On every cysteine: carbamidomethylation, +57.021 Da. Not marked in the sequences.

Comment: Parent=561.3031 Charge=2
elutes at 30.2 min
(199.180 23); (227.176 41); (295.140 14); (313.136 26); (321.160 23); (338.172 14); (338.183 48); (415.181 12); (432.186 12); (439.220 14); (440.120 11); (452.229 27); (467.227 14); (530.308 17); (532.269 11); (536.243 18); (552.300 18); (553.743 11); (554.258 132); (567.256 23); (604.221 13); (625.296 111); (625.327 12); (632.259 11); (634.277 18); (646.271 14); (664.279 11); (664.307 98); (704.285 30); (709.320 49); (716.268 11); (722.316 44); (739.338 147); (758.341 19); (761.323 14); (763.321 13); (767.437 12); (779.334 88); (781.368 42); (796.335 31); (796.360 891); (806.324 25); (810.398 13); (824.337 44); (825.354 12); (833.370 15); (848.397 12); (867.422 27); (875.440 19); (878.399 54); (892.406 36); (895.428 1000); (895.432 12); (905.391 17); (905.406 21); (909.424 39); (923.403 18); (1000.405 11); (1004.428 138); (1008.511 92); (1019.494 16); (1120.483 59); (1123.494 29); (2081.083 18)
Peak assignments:
338.18: y2+ +YR
467.23: y3+ +E
554.26: y4+ +S
625.30: y5+ +A
739.34: y6+ +N
796.36: y7+ +G
895.43: y8+ +V
1008.51: y9+ +I
227.18: b2+ +LI
321.16: y2-NH3+
536.24: y4-H2O+
722.32: y6-NH3+
779.33: y7-NH3+
878.40: y8-NH3+
199.18: a2+
552.30: p-H2O++
Ranking:
  LIVGNASEYR | firm
Formula: C49H80N14O16
Calculated mass: 1120.5877 Da
Precursor error: +3.5 ppm
Bond coverage: 8 of 9
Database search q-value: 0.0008

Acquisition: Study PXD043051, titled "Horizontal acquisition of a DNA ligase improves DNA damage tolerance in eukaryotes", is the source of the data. The sample was obtained from Adineta vaga. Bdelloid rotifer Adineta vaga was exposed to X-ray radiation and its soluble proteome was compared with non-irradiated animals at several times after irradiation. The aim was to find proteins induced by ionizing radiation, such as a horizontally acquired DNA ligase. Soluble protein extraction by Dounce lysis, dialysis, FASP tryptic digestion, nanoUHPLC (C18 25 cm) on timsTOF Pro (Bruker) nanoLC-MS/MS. Experimental condition: material: whole animal soluble protein extract. The protease here was trypsin. Instrument used: timsTOF Pro.